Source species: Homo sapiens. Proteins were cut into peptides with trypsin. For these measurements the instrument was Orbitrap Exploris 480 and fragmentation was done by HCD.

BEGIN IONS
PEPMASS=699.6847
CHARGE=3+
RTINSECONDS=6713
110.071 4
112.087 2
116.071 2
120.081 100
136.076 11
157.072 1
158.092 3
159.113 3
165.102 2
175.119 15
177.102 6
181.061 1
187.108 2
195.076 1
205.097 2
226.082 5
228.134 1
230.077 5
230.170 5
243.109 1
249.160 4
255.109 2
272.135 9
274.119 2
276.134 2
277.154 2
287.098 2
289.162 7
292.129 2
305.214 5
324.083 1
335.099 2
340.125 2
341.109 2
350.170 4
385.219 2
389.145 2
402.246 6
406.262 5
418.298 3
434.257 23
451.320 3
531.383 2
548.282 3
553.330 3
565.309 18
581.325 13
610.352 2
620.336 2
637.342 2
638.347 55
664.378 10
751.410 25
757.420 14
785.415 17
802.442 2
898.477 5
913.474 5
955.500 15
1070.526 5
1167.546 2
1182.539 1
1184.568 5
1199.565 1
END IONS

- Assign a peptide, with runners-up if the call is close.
  [TMTpro]-EFGFQNN[Deamidated]GFSVYINR
Posterior probability: 98%

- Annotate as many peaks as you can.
  imm. F at 120.08, b3 at 638.35, y6 at 751.41, b1 at 434.26, y4 at 565.31, b4 at 785.42, y8 at 955.50, y1 at 175.12, a4 at 757.42, b2 at 581.33, imm. Y at 136.08, y5 at 664.38, y2-NH3 at 272.14, y2 at 289.16, y3 at 402.25, internal FG-CO at 177.10, b5 at 913.47, y7 at 898.48, y9 at 1070.53, y10 at 1184.57, internal NN[Deamidated] at 230.08, intact tag at 305.21, a1 at 406.26, internal YI-CO at 249.16, internal SVY at 350.17, internal SV-CO at 159.11, a2 at 553.33, y4-NH3 at 548.28, y1-NH3 at 158.09, internal GFS-H2O at 274.12, y3-NH3 at 385.22, b3-H2O at 620.34, internal FQ at 276.13, internal SV at 187.11, internal FG at 205.10, imm. R-NH3 at 112.09, internal GFS at 292.13, y10-NH3 at 1167.55, internal NN[Deamidated]G at 287.10, a3 at 610.35, internal YI at 277.15, internal IN at 228.13, b8-NH3 at 1182.54, internal QN at 243.11, b8 at 1199.57

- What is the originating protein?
  Nuclear protein localization protein 4 homolog (NPLOC4, Q8TAT6), residues 36 to 50.